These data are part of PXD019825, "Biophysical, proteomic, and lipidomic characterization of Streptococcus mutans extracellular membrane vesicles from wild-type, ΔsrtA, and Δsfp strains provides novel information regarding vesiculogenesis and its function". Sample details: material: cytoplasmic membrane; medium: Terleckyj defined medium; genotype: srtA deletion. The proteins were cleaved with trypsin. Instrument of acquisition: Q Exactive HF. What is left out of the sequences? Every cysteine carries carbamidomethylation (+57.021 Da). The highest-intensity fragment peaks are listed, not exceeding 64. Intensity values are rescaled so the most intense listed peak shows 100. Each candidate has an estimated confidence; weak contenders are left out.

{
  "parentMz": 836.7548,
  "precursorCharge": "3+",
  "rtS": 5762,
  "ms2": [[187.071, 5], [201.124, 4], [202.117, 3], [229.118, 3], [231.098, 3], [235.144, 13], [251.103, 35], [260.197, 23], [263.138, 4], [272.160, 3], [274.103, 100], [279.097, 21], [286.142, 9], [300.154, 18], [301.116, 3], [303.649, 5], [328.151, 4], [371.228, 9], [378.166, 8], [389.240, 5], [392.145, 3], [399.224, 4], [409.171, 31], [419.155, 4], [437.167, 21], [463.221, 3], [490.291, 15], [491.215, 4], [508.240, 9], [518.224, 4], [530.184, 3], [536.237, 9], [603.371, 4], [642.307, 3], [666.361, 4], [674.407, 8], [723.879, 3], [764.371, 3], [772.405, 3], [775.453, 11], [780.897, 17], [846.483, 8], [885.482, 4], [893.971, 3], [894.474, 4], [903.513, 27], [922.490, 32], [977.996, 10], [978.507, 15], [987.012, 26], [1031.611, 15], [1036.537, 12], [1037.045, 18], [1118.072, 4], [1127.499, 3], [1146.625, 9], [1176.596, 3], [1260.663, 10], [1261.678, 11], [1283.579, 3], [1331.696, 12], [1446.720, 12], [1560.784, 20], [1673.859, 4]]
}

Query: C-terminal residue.
K, that is, lysine.

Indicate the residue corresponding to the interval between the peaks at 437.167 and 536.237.
Difference 99.070, in line with valine (V) (residue mass 99.068).

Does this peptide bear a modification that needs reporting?
None to report.

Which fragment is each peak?
260.197: y2, 389.240: y3, 490.291: y4, 603.371: y5, 674.407: y6, 775.453: y7, 846.483: y8, 903.513: y9, 1031.611: y10, 1146.625: y11, 1260.663: y12, 1331.696: y13, 666.361: y13²⁺, 1446.720: y14, 723.879: y14²⁺, 1560.784: y15, 780.897: y15²⁺, 1673.859: y16, 893.971: y17²⁺, 922.490: y18²⁺, 987.012: y19²⁺, 1036.537: y20²⁺, 1118.072: y21²⁺, 274.103: b3, 437.167: b4, 536.237: b5, 371.228: y3-H2O, 885.482: y17-NH3²⁺, 977.996: y19-H2O²⁺, 978.507: y19-NH3²⁺, 419.155: b4-H2O, 518.224: b5-H2O, 409.171: a4, 508.240: a5, 187.071: internal AD, 201.124: internal VE-CO, 229.118: internal VE, 231.098: internal TE, 235.144: internal YV-CO, 251.103: internal DY-CO, 263.138: internal YV, 279.097: internal DY, 286.142: internal VEG, 300.154: internal EGL, 301.116: internal NDA, 378.166: internal DYV, 399.224: internal VEGL, 894.474: y17²⁺ 13C, 1037.045: y20²⁺ 13C

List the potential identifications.
SADYVEGLINDANDKGATALTEIK, probability 0.99